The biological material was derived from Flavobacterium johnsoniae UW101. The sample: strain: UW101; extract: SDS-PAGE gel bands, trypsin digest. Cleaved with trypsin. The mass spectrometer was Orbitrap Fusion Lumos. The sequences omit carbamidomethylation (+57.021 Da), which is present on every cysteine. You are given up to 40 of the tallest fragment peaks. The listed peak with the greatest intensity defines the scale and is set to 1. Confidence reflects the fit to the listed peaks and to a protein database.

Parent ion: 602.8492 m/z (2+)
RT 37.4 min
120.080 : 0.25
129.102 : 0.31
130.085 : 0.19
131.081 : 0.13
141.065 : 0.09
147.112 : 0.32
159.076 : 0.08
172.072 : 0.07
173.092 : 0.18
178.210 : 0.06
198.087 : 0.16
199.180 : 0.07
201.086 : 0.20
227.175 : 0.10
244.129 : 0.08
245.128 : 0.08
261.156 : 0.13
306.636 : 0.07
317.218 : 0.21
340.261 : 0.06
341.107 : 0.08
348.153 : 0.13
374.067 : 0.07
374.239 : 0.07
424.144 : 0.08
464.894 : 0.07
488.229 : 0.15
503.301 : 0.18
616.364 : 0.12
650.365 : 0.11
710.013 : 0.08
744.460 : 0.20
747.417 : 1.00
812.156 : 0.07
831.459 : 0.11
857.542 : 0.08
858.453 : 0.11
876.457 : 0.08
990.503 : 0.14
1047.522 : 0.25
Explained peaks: y1 +K (147.112); y2 +N (261.156); y3 +L (374.239); y5 +EL (616.364); y6 +K (744.460); y7 +L (857.542); b2 +AE (201.086); b3 +F (348.153); b7 (831.459); y1-H2O (129.102); y1-NH3 (130.085); y2-NH3 (244.129); a2 (173.092); immonium F (120.080)
Likeliest peptide: AEFLKELLNK - high
Mods: none; Formula: C56H93N13O16; Calculated mass: 1203.6863 Da; Error: -2.1 ppm; Cleavages seen: 7 of 9; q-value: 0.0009; From protein: GDP-Fuc: alpha-L-fucosyltransferase-like protein Glycosyltransferase family 11 (Fjoh_0313, A5FN64)
Probably co-isolated: GTGNEPFWGIK (2+, m/z 603.30): b2 (159.076); y3 (317.218); y5 (650.365); y6 (747.417); y7 (876.457); y8 (990.503); y9 (1047.522)